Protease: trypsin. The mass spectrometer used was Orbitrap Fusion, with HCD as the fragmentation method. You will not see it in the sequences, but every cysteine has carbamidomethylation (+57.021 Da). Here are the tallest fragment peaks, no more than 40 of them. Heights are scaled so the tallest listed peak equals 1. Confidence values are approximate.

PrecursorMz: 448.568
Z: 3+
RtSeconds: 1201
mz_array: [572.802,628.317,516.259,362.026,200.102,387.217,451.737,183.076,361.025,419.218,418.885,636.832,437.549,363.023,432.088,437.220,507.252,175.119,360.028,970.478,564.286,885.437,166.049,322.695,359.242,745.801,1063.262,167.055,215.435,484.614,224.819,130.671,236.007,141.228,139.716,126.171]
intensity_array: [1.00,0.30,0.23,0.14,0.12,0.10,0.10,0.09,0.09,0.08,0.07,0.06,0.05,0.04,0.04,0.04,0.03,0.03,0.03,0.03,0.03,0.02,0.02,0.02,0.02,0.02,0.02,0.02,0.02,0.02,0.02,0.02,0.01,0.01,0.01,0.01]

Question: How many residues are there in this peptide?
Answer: Residue count: 11.

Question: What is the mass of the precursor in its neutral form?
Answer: The calculation (m/z − 1.00728) × 3 returns 1342.682 Da.

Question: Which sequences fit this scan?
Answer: AQLEEERELAR, 99%

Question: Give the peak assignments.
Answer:
- 175.12: y1+
- 183.08: b2-NH3+
- 200.10: b2+
- 322.70: y5++
- 359.24: y3+
- 387.22: y6++
- 451.74: y7++
- 507.25: y8-H2O++
- 516.26: y8++
- 564.29: y9-NH3++
- 572.80: y9++
- 628.32: y10-NH3++
- 636.83: y10++
- 885.44: y7-NH3+

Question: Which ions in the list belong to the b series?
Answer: b2.